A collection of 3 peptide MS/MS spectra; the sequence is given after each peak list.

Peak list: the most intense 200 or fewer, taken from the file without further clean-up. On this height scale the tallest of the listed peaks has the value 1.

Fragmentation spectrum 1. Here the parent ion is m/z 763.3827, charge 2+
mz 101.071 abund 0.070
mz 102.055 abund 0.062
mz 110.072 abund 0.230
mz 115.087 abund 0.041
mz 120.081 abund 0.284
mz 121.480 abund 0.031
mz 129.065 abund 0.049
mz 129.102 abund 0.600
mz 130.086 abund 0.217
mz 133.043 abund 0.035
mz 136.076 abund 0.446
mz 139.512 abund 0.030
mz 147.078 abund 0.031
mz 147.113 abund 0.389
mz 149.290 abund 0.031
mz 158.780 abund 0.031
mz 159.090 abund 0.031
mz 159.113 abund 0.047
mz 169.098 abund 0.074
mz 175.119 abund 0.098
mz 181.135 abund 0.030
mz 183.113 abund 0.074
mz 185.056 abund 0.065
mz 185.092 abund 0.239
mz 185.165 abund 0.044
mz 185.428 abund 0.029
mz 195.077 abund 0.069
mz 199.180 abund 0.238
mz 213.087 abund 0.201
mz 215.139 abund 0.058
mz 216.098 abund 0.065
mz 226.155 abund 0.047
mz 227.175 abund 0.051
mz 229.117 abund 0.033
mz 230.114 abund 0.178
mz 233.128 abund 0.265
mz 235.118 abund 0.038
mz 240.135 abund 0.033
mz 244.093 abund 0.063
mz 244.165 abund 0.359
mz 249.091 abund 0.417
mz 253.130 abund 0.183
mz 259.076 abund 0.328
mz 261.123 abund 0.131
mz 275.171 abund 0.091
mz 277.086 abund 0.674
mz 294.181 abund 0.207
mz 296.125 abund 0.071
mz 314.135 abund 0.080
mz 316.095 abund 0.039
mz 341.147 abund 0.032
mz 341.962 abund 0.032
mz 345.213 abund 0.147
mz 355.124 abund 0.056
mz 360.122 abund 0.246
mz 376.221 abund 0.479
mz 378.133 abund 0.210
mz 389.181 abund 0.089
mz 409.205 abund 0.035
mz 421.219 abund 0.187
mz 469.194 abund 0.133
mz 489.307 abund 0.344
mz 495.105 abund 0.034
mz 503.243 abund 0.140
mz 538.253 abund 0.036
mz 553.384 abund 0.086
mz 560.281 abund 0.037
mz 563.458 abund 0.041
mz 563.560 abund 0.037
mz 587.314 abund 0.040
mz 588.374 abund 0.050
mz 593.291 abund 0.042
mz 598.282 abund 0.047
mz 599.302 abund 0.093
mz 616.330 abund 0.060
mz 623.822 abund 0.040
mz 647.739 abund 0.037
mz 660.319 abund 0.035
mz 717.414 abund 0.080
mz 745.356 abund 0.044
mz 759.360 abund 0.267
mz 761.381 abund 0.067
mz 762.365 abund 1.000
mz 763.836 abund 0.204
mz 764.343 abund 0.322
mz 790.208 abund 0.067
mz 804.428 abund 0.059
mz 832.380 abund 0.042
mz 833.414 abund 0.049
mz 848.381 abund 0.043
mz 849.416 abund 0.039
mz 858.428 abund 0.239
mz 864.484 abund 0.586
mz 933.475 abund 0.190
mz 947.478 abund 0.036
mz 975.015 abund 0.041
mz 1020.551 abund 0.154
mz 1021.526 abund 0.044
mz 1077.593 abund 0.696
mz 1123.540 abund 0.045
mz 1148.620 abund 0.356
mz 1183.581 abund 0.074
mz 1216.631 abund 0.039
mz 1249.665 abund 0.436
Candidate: M(ox)ETAGK(fo)FEVLTQK (probable)
Labelled peaks: 147.113 (y1); 275.171 (y2); 376.221 (y3); 489.307 (y4); 588.374 (y5); 717.414 (y6); 864.484 (y7); 1077.593 (y9); 1148.620 (y10); 1249.665 (y11); 277.086 (b2); 378.133 (b3); 129.102 (y1-18); 130.086 (y1-17); 616.330 (y11-18^2); 213.087 (b2-64); 259.076 (b2-18); 314.135 (b3-64); 360.122 (b3-18); 598.282 (b6-64); 745.356 (b7-64); 249.091 (a2); 129.065 (internal AG); 215.139 (internal LT); 229.117 (internal EV); 230.114 (internal TQ); 101.071 (immonium Q); 102.055 (immonium E); 120.081 (immonium F)

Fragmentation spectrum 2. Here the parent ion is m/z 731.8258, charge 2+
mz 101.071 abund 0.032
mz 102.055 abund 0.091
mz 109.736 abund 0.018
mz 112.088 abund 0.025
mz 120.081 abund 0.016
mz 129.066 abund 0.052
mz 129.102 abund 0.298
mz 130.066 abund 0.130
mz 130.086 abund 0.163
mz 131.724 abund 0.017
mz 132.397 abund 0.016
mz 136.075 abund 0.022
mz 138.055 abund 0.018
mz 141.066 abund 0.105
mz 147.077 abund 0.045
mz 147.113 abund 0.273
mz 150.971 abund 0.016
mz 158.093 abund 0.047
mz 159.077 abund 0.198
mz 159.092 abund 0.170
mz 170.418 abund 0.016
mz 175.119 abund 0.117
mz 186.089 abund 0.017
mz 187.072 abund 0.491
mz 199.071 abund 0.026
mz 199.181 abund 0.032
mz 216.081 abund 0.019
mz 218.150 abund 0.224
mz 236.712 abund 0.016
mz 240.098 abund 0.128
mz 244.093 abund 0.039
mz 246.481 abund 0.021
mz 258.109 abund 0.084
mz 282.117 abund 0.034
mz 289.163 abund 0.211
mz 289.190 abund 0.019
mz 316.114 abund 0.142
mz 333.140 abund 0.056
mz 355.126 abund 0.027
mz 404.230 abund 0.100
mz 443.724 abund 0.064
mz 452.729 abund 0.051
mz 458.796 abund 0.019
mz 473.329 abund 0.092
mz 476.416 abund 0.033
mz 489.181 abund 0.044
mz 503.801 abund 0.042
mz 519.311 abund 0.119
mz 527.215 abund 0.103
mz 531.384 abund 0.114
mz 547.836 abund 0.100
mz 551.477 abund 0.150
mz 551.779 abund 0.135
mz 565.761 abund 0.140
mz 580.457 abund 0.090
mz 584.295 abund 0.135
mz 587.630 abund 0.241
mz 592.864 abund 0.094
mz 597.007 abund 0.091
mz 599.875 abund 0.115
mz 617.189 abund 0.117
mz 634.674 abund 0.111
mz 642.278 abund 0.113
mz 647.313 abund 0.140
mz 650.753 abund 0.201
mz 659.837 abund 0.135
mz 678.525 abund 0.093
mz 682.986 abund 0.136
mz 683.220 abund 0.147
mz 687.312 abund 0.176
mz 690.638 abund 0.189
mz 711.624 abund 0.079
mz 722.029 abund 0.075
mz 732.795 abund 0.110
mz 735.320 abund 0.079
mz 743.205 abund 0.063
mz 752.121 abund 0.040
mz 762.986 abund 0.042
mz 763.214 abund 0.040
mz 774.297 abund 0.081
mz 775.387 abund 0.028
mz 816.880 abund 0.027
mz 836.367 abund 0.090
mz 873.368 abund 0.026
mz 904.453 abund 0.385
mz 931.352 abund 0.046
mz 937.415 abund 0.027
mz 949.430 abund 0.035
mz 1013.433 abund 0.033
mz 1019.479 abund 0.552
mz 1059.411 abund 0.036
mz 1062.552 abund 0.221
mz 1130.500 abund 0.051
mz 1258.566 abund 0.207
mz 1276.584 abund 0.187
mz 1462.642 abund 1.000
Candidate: GEEQN(deam)EKDQWAK (confident)
Labelled peaks: 147.113 (y1); 218.150 (y2); 404.230 (y3); 647.313 (y5); 904.453 (y7); 452.729 (y7^2); 1019.479 (y8); 1276.584 (y10); 187.072 (b2); 316.114 (b3); 129.102 (y1-18); 130.086 (y1-17); 443.724 (y7-18^2); 1130.500 (y9-17); 565.761 (y9-17^2); 1258.566 (y10-18); 159.077 (a2); 1462.642 (prec); 101.071 (immonium Q); 102.055 (immonium E); 159.092 (immonium W)

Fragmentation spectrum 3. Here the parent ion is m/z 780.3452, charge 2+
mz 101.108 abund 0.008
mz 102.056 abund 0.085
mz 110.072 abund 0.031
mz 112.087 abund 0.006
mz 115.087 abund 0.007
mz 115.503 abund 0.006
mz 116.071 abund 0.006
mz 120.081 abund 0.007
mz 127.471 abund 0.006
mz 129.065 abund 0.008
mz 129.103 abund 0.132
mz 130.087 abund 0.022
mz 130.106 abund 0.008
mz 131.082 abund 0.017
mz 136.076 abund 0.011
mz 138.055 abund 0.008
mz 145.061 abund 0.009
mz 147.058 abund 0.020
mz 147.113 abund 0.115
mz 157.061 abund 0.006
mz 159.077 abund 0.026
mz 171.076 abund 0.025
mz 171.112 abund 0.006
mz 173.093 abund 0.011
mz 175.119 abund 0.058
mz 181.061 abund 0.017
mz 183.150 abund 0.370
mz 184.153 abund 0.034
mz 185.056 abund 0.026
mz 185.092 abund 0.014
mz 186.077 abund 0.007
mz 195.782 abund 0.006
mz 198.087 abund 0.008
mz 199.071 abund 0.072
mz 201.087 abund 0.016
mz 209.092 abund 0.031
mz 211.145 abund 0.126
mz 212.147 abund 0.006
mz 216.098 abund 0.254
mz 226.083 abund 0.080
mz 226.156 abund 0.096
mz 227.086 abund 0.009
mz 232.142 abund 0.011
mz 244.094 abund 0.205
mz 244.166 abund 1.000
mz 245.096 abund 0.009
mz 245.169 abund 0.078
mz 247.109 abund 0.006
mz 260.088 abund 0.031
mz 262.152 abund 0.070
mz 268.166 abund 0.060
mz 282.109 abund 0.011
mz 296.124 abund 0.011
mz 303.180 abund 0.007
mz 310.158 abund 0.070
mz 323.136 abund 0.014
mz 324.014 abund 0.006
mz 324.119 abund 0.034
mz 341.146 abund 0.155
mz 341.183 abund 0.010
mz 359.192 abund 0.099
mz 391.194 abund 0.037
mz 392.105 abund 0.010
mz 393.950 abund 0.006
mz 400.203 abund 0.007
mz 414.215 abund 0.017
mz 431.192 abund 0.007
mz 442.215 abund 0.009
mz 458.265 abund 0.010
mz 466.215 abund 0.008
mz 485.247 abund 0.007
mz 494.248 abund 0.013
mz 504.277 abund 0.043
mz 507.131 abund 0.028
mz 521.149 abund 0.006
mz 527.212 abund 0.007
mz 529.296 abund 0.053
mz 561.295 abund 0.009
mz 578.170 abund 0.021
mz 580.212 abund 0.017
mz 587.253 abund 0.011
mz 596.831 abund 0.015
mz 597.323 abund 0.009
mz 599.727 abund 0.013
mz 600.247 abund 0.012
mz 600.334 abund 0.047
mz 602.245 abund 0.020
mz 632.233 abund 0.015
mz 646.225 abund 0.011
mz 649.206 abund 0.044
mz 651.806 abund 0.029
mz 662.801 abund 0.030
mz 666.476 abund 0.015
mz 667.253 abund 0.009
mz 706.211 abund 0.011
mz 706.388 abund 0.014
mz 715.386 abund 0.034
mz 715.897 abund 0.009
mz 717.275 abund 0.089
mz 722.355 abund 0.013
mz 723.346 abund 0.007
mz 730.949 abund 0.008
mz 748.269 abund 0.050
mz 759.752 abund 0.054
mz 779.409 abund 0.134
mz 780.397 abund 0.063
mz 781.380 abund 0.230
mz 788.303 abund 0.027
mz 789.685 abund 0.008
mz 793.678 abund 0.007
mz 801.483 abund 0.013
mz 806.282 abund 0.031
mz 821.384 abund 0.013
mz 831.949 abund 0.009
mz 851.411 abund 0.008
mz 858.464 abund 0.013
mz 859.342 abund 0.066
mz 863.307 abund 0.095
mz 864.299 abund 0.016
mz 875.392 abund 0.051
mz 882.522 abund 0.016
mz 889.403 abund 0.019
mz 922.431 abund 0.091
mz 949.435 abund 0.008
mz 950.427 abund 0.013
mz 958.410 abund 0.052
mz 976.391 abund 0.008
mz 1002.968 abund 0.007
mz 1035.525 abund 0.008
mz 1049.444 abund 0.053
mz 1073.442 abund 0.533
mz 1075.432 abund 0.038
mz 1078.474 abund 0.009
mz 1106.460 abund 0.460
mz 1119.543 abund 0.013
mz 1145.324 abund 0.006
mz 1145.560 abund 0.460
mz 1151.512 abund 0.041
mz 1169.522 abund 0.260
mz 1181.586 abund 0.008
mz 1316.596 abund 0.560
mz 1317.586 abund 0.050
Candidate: NEPIGC(pam)C(cam)DAAVDPK (probable)
Labelled peaks: 147.113 (y1); 244.166 (y2); 359.192 (y3); 458.265 (y4); 529.296 (y5); 600.334 (y6); 875.392 (y8); 1049.444 (y9); 1106.460 (y10); 1316.596 (y12); 244.094 (b2); 341.146 (b3); 129.103 (y1-18); 130.087 (y1-17); 226.156 (y2-18); 341.183 (y3-18); 226.083 (b2-18); 323.136 (b3-18); 324.119 (b3-17); 216.098 (a2); 171.112 (internal IG); 183.150 (internal PI-28); 211.145 (internal PI); 268.166 (internal PIG); 392.105 (internal GC(pam)C(cam)); 442.215 (internal PIGC(pam)); 507.131 (internal GC(pam)C(cam)D); 521.149 (internal C(pam)C(cam)DA); 602.245 (internal PIGC(pam)C(cam)); 717.275 (internal PIGC(pam)C(cam)D); 101.108 (immonium K); 102.056 (immonium E); 130.106 (y1-18 isotope); 184.153 (internal PI-28 isotope); 212.147 (internal PI isotope); 227.086 (b2-18 isotope); 245.096 (b2 isotope); 245.169 (y2 isotope)

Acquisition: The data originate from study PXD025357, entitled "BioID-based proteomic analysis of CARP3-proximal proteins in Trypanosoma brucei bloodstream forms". The sample comes from Trypanosoma brucei. Protein cleavage by trypsin. The measurements were made on Q Exactive. Fragments with a clear isotope pattern were recalculated as singly charged ions.